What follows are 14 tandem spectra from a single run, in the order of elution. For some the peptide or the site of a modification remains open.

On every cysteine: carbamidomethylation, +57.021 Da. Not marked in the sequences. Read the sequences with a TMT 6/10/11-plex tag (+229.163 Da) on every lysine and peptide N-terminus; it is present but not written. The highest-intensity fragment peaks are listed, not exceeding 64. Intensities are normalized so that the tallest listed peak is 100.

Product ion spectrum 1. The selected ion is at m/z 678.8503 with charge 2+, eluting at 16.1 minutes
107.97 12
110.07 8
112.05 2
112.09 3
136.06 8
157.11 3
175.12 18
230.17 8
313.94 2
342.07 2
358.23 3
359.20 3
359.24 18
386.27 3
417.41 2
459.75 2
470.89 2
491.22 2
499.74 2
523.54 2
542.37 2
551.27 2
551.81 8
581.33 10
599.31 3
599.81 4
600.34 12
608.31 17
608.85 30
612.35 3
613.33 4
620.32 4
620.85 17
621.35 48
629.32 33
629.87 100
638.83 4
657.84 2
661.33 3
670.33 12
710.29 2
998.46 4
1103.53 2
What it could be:
- RRSSS(ph)DLAR	40%
- RRS(ph)SSDLAR	25%
- RRSS(ph)SDLAR	25%
Measured neutral mass: 1355.686 Da
Fragment assignments for the first candidate: 629.87 [precursor-H3PO4++], 175.12 [y1], 359.24 [y3], 670.33 [precursor-NH3++], 230.17 [tag ion], 998.46 [b6], 112.09 [immonium R-NH3], 157.11 [y1-H2O], 386.27 [b1], 710.29 [y6-H2O], 542.37 [b2], 342.07 [int(SSS(ph))]

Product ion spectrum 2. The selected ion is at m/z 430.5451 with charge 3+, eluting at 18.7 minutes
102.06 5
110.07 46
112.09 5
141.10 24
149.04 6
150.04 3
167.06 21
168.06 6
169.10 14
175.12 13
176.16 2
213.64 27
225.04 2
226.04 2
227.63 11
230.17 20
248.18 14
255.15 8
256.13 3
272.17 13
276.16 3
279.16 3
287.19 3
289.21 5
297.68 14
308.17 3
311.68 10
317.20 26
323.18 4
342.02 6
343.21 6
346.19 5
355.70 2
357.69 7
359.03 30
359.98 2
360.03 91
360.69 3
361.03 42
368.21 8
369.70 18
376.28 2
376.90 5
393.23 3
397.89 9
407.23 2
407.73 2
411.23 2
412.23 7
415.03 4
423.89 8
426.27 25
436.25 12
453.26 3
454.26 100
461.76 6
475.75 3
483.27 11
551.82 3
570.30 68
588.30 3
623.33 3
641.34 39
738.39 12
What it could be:
- SHPASAS(ph)APR	80%
- SHPAS(ph)ASAPR	15%
Measured neutral mass: 1288.613 Da
Fragment assignments for the first candidate: 454.26 [b2], 570.30 [y6-H3PO4], 110.07 [immonium H], 641.34 [y7-H3PO4], 317.20 [b1], 426.27 [a2], 141.10 [int(PA-CO)], 230.17 [tag ion], 369.70 [y8-H3PO4++], 169.10 [int(PA)], 175.12 [y1], 272.17 [y2], 738.39 [y8-H3PO4], 436.25 [b2-H2O], 227.63 [b2++], 311.68 [b4++], 397.89 [precursor-H3PO4+++], 255.15 [y2-NH3], 412.23 [y4-H3PO4], 343.21 [y3], 112.09 [immonium R-NH3], 289.21 [a1], 346.19 [b5-H2O++], 256.13 [int(PAS)], 276.16 [b3++]

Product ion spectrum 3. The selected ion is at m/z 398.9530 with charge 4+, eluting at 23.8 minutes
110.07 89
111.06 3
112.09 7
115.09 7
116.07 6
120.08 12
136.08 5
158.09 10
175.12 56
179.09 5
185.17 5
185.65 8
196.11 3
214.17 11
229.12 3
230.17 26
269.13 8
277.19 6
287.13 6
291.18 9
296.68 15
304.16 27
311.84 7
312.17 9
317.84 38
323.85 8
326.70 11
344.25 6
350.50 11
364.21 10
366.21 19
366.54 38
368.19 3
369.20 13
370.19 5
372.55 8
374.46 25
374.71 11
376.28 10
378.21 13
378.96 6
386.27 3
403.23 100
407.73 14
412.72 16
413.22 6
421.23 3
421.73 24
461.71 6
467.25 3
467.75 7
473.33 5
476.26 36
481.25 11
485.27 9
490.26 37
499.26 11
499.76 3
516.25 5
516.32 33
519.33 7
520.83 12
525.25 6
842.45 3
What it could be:
- RHS(ph)YSHIVER	98%
PTMs: phosphorylation on S3
Precursor mass error: +0.4 ppm
Bond coverage: 5 of 9
Measured neutral mass: 1591.783 Da
Fragment assignments: 403.23 [y3], 110.07 [immonium H], 175.12 [y1], 490.26 [b6-H3PO4++], 516.32 [y4], 304.16 [y2], 230.17 [tag ion], 374.46 [precursor-H3PO4++++], 421.73 [b5-H3PO4++], 296.68 [b3-H3PO4++], 378.21 [b4-H3PO4++], 374.71 [precursor-H3PO4++++ iso1], 158.09 [y1-NH3], 112.09 [immonium R-NH3], 461.71 [b5-H2O++], 287.13 [y2-NH3], 136.08 [immonium Y], 229.12 [int(VE)], 386.27 [b1], 842.45 [b5-H3PO4]

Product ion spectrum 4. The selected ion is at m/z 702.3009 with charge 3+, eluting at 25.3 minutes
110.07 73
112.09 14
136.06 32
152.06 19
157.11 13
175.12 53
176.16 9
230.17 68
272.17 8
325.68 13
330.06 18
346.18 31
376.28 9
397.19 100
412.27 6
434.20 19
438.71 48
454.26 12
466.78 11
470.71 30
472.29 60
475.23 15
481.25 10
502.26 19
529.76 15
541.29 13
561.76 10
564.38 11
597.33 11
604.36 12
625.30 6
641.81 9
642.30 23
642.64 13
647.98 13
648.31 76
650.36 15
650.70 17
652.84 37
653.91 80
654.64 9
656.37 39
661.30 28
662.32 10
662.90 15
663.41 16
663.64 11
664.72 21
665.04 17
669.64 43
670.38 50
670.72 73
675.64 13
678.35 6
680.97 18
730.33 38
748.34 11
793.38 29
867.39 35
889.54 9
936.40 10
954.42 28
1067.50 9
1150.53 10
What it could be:
- HSSHDM(ox)LSHS(ph)WEGNR	95%
PTMs: oxidation on M6 and phosphorylation on S10
Precursor mass error: +1.1 ppm
Bond coverage: 9 of 14
Measured neutral mass: 2103.881 Da
Fragment assignments: 397.19 [b5++], 110.07 [immonium H], 230.17 [tag ion], 175.12 [y1], 669.64 [precursor-H3PO4+++], 730.33 [y6-H3PO4], 867.39 [y7-H3PO4], 346.18 [y3], 470.71 [b6++], 793.38 [b5], 954.42 [y8-H3PO4], 661.30 [y5], 434.20 [y7-H3PO4++], 680.97 [precursor-CH4SO+++], 650.36 [a4], 475.23 [y4], 112.09 [immonium R-NH3], 541.29 [b3], 157.11 [y1-H2O], 454.26 [b2], 561.76 [b8-H2O++], 1067.50 [y9-H3PO4], 678.35 [b4]

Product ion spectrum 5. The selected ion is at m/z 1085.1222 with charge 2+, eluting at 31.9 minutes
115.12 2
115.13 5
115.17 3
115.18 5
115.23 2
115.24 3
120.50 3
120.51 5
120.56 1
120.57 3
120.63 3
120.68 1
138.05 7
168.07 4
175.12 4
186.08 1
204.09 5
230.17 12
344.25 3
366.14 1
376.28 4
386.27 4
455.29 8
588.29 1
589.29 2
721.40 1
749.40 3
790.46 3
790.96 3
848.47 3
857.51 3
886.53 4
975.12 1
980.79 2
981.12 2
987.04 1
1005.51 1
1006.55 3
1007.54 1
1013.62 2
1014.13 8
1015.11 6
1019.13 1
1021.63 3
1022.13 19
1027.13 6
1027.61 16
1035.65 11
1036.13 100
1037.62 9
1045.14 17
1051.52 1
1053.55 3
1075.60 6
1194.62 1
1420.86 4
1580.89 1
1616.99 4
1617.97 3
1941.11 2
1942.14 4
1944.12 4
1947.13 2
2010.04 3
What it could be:
- RS(ph)PVPARPLPPTSQK	90%
PTMs: phosphorylation on S2
Precursor mass error: +2.8 ppm
Bond coverage: 5 of 14
Measured neutral mass: 2168.230 Da
Fragment assignments: 1036.13 [precursor-H3PO4++], 230.17 [tag ion], 455.29 [b2-H3PO4], 386.27 [b1], 1616.99 [y13], 1420.86 [y11], 886.53 [y6], 376.28 [y1], 749.40 [b4]

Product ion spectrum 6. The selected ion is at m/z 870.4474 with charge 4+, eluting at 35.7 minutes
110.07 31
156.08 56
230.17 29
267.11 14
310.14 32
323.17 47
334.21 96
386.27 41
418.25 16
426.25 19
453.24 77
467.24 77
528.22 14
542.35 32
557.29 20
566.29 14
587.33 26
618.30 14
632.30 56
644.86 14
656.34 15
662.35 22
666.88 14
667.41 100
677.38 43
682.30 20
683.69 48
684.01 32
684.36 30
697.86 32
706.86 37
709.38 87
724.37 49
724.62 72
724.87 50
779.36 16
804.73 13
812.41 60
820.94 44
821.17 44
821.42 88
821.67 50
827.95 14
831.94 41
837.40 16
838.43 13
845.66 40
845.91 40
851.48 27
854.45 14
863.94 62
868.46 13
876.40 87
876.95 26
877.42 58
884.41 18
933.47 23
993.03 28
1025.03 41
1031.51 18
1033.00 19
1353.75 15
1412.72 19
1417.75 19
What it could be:
- RPTT(ph)PAPTPTTPPQPPDPSKPPPGPM(ox)QH	80%
- RPT(ph)TPAPTPTTPPQPPDPSKPPPGPM(ox)QH	10%
Measured neutral mass: 3477.760 Da
Fragment assignments for the first candidate: 667.41 [b4-H3PO4], 334.21 [b4-H3PO4++], 709.38 [y11++], 876.40 [y8], 467.24 [b6++], 863.94 [y14++], 812.41 [y8-CH4SO], 156.08 [y1], 632.30 [int(PPQPPD)], 683.69 [y17+++], 323.17 [int(PPQ)], 677.38 [y11-CH4SO++], 831.94 [y14-CH4SO++], 386.27 [b1], 1025.03 [y17++], 706.86 [b11-H2O++], 542.35 [int(PSK)], 310.14 [int(PPD)], 110.07 [immonium H], 230.17 [tag ion], 993.03 [y17-CH4SO++], 851.48 [int(PPDPSK)], 876.95 [b14++], 933.47 [b6], 682.30 [y6], 557.29 [b8-H2O++], 1417.75 [y11], 1412.72 [b11-H2O], 1031.51 [b17++], 779.36 [y7], 418.25 [b6-H3PO4++], 1353.75 [y11-CH4SO], 656.34 [b10-H2O++], 566.29 [b8++], 666.88 [b11-H3PO4++], 267.11 [y2-NH3], 618.30 [y6-CH4SO], 854.45 [precursor-CH4SO++++], 528.22 [y4], 868.46 [b20+++]

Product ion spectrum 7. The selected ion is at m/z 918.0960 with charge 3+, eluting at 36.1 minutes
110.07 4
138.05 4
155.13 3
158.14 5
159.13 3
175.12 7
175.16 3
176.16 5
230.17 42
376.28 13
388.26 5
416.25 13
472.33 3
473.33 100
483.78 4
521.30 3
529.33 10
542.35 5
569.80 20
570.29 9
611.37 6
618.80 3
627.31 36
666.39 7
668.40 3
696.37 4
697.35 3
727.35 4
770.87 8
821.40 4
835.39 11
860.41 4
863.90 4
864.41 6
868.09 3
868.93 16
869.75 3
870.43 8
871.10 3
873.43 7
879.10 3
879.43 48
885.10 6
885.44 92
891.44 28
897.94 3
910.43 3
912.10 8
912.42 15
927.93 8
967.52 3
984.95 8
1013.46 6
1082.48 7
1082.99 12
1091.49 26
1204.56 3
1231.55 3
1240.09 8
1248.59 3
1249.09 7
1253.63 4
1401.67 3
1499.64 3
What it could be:
- WLHSGRGDDASEEGQNGSS(ph)PK	95%
PTMs: phosphorylation on S19
Precursor mass error: +0.2 ppm
Bond coverage: 14 of 20
Measured neutral mass: 2751.266 Da
Fragment assignments: 473.33 [y2], 885.44 [precursor-H3PO4+++], 230.17 [tag ion], 627.31 [b9++], 1091.49 [b19-H3PO4++], 569.80 [b8++], 912.42 [precursor-NH3+++], 376.28 [y1], 416.25 [b1], 835.39 [b13++], 529.33 [b2], 927.93 [b15++], 770.87 [b12++], 912.10 [precursor-H2O+++], 984.95 [b16++], 666.39 [b3], 1013.46 [b17++], 542.35 [y3-H3PO4], 388.26 [a1], 1253.63 [b9], 863.90 [b14++], 110.07 [immonium H], 727.35 [y4], 483.78 [b6++], 1499.64 [y12], 1401.67 [y12-H3PO4], 618.80 [b9-NH3++], 697.35 [b11-H2O++]

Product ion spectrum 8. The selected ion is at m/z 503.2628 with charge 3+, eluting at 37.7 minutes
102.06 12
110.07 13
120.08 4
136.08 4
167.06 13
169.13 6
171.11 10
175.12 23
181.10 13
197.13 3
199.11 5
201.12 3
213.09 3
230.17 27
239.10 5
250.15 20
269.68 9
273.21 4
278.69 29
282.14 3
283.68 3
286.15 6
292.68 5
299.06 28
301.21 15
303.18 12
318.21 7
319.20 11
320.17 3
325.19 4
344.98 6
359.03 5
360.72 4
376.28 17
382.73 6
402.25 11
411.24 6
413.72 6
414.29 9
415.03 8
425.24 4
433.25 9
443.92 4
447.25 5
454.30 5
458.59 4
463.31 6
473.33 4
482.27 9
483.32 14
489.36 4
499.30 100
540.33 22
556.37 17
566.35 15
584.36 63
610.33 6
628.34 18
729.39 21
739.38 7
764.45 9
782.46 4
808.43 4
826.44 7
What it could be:
- ALS(ph)TPTEPVQR	85%
- ALST(ph)PTEPVQR	15%
PTMs: phosphorylation on S3
Precursor mass error: +1.3 ppm
Bond coverage: 9 of 10
Measured neutral mass: 1506.767 Da
Fragment assignments for the first candidate: 499.30 [y4], 584.36 [b4-H3PO4], 230.17 [tag ion], 175.12 [y1], 729.39 [y6], 250.15 [y4++], 628.34 [y5], 301.21 [b1], 483.32 [b3-H3PO4], 181.10 [int(TP-H2O)], 303.18 [y2], 102.06 [immonium E], 402.25 [y3], 171.11 [int(TP-CO)], 414.29 [b2], 482.27 [y4-NH3], 826.44 [y7], 413.72 [y7++], 169.13 [int(PV-CO)], 610.33 [y5-H2O], 286.15 [y2-NH3], 199.11 [int(TP)], 808.43 [y7-H2O], 325.19 [int(PVQ)], 782.46 [b6-H3PO4], 273.21 [a1], 197.13 [int(PV)]

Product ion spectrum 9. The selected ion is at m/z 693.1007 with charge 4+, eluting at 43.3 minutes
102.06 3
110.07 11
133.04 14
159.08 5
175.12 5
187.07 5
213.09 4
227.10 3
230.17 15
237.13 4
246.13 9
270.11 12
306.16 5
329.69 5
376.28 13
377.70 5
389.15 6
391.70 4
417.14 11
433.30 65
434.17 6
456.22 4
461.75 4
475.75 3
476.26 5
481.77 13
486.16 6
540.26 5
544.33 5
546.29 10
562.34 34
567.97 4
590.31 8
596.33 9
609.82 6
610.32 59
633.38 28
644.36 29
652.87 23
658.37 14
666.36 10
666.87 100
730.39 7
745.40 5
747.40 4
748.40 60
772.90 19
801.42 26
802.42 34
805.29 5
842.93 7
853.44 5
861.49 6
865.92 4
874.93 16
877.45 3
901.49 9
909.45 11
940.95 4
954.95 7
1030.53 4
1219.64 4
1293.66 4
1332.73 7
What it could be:
- MEKDEQIPDGM(ox)CIDAEGK	99%
PTMs: oxidation on M11
Precursor mass error: +3.5 ppm
Bond coverage: 13 of 17
Measured neutral mass: 2768.374 Da
Fragment assignments: 666.87 [b7++], 433.30 [y2], 748.40 [y5], 610.32 [b6++], 562.34 [y3], 633.38 [y4], 801.42 [b10++], 772.90 [b9++], 874.93 [b11++], 230.17 [tag ion], 133.04 [immonium C(cam)], 481.77 [b4++], 376.28 [y1], 270.11 [int(PDG)], 417.14 [int(PDGM(ox))], 546.29 [b5++], 1332.73 [b7], 730.39 [y5-H2O], 954.95 [b12++], 389.15 [int(CID)], 861.49 [y6], 159.08 [int(DA-CO)], 544.33 [y3-H2O], 187.07 [int(DA)], 1219.64 [b6], 213.09 [int(PD)], 865.92 [b11-H2O++], 102.06 [immonium E]

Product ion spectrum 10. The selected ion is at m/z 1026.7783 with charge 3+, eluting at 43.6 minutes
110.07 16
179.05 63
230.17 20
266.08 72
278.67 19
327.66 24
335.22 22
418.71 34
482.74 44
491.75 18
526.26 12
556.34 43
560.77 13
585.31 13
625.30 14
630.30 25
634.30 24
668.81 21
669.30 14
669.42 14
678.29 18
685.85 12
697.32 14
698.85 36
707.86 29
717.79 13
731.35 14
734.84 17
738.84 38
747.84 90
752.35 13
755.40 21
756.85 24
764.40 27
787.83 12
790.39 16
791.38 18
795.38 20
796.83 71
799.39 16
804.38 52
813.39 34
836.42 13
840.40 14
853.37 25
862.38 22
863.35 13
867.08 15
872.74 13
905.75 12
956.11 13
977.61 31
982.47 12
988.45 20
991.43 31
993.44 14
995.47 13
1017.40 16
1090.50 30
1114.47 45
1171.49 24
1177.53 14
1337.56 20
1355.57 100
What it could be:
- S(ph)RTLS(ph)QSSESGTLPSGPPGHTMEVSC	80%
- SRT(ph)LS(ph)QSSESGTLPSGPPGHTMEVSC	15%
Measured neutral mass: 3077.313 Da
Fragment assignments for the first candidate: 1355.57 [y13], 266.08 [y2], 796.83 [b12-H2O++], 179.05 [y1], 1114.47 [y10], 482.74 [b6-H3PO4++], 556.34 [b3-H3PO4], 813.39 [b13-H3PO4++], 418.71 [b5-H3PO4++], 853.37 [b13-H2O++], 634.30 [b9-H3PO4++], 327.66 [b3++], 1171.49 [y11], 756.85 [b12-H3PO4++], 335.22 [b4-H3PO4++], 862.38 [b13++], 1337.56 [y13-H2O], 230.17 [tag ion], 278.67 [b3-H3PO4++], 678.29 [y13++], 734.84 [y14++], 110.07 [immonium H], 1017.40 [y9], 669.42 [b4-H3PO4], 717.79 [b10-H2O++], 836.42 [b5-H3PO4], 982.47 [b17-H3PO4++], 526.26 [b7-H3PO4++]

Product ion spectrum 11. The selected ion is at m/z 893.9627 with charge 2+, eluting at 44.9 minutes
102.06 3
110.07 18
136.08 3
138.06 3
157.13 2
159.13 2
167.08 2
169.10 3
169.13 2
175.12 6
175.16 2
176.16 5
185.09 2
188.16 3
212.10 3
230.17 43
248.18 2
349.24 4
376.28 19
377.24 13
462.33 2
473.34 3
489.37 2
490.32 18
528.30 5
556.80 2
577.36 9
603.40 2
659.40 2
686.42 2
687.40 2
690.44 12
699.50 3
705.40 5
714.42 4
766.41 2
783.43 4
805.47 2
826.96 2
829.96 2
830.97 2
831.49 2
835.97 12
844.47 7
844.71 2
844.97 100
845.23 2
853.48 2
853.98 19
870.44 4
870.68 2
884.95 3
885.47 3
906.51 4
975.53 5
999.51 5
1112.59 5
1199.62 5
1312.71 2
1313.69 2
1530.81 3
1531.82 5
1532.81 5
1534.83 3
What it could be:
- FLSHS(ph)TDSLNK	98%
PTMs: phosphorylation on S5
Precursor mass error: +2.3 ppm
Bond coverage: 9 of 10
Measured neutral mass: 1785.911 Da
Fragment assignments: 844.97 [precursor-H3PO4++], 230.17 [tag ion], 376.28 [y1], 110.07 [immonium H], 490.32 [b2], 377.24 [b1], 690.44 [y4], 577.36 [b3], 999.51 [b7-H3PO4], 975.53 [y7-H3PO4], 1199.62 [b9-H3PO4], 1112.59 [y8-H3PO4], 714.42 [b4], 906.51 [y6], 783.43 [b5-H3PO4], 349.24 [a1], 884.95 [precursor-H2O++], 1312.71 [y10-H3PO4], 462.33 [a2], 603.40 [y3], 686.42 [a4], 805.47 [y5], 556.80 [y8-H3PO4++]

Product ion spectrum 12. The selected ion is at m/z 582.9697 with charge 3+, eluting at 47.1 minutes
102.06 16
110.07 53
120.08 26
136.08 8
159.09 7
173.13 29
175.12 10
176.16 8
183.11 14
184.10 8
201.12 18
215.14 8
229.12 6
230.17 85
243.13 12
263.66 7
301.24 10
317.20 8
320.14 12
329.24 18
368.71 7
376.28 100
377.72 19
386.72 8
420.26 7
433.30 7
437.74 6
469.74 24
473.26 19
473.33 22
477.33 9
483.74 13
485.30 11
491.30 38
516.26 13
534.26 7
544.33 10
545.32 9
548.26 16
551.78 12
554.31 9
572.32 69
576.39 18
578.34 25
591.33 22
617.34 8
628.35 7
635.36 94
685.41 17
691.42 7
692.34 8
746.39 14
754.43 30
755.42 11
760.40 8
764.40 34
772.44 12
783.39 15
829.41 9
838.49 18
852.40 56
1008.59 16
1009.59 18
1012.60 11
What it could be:
- SSS(ph)VLSLEGSDK	65%
- SS(ph)SVLSLEGSDK	30%
Measured neutral mass: 1745.887 Da
Fragment assignments for the first candidate: 376.28 [y1], 635.36 [y4], 230.17 [tag ion], 572.32 [b4-H3PO4], 852.40 [b6-H2O], 491.30 [y2], 764.40 [y5], 173.13 [int(LS-CO)], 578.34 [y3], 473.26 [b3-H3PO4], 201.12 [int(LS)], 685.41 [b5-H3PO4], 102.06 [immonium E], 783.39 [b5], 183.11 [int(LS-H2O)], 746.39 [y5-H2O], 243.13 [int(LE)], 772.44 [b6-H3PO4], 617.34 [y4-H2O], 317.20 [b1], 215.14 [int(LE-CO)]

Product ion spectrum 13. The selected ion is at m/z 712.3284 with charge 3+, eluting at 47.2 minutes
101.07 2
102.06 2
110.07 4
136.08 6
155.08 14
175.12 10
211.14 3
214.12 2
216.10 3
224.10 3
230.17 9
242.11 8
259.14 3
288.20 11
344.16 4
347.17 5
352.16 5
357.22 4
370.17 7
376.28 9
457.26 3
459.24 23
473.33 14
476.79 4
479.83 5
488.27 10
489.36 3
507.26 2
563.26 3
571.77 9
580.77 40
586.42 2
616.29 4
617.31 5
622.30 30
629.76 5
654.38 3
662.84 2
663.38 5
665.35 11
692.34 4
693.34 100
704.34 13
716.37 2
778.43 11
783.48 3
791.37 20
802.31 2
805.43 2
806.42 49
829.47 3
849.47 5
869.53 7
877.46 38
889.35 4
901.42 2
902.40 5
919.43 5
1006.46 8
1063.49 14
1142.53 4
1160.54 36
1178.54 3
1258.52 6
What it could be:
- GGDYALAPGSQSSEMS(ph)LR	99%
PTMs: phosphorylation on S16
Precursor mass error: +1.3 ppm
Bond coverage: 8 of 17
Measured neutral mass: 2133.963 Da
Fragment assignments: 693.34 [b5], 806.42 [b6], 580.77 [y11-H3PO4++], 877.46 [b7], 1160.54 [y11-H3PO4], 622.30 [b4], 459.24 [b3], 791.37 [y7-H3PO4], 1063.49 [y10-H3PO4], 155.08 [int(PG)], 704.34 [y6-H3PO4], 778.43 [a6], 288.20 [y2], 665.35 [a5], 488.27 [y4-H3PO4], 175.12 [y1], 230.17 [tag ion], 242.11 [int(PGS)], 1006.46 [y9-H3PO4], 370.17 [int(PGSQ)], 136.08 [immonium Y], 1258.52 [y11], 629.76 [y11++], 849.47 [a7], 919.43 [y8-H3PO4], 617.31 [y5-H3PO4], 616.29 [y12-H3PO4++], 357.22 [y3-H3PO4], 889.35 [y7], 216.10 [int(SQ)], 224.10 [int(PGS-H2O)], 101.07 [immonium Q], 102.06 [immonium E]

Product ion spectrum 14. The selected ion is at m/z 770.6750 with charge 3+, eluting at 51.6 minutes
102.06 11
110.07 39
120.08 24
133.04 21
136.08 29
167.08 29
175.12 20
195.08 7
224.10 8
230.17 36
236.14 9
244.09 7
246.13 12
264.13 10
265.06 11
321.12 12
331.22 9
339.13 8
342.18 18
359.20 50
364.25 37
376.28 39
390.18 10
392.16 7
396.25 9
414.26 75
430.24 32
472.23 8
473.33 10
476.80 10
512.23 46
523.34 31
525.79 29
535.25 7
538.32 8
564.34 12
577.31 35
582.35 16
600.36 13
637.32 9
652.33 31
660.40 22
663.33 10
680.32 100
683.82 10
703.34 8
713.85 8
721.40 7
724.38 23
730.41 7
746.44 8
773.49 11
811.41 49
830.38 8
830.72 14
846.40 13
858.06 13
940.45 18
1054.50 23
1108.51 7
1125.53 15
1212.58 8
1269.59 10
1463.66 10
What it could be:
- TT(ph)PAPS(ph)PGSANESFFAPSR	98%
PTMs: phosphorylation on T2 and phosphorylation on S6
Precursor mass error: +2.7 ppm
Bond coverage: 14 of 18
Measured neutral mass: 2309.003 Da
Fragment assignments: 680.32 [b4], 414.26 [b2-H3PO4], 359.20 [y3], 811.41 [y7], 512.23 [b2], 230.17 [tag ion], 577.31 [y5], 430.24 [y4], 652.33 [a4], 120.08 [immonium F], 1054.50 [y9], 724.38 [y6], 175.12 [y1], 940.45 [y8], 342.18 [y3-NH3], 1125.53 [y10], 846.40 [b6-H3PO4], 102.06 [immonium E], 265.06 [int(PS(ph))], 1269.59 [y12], 683.82 [y13++], 331.22 [b1], 244.09 [int(NE)], 1108.51 [y10-NH3]

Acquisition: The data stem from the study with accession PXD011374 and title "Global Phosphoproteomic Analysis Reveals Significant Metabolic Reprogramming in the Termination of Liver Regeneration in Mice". The sample is from Mus musculus. The study maps protein phosphorylation in mouse liver at day 5 after partial hepatectomy, the termination phase of liver regeneration. It compares this with control liver. Samples were TMT-labelled and pooled, fractionated by high-pH reverse-phase chromatography, and phosphopeptides were enriched before LC-MS/MS. The enzyme used for digestion was trypsin. Mass spectrometer Q Exactive Plus, fragmentation HCD.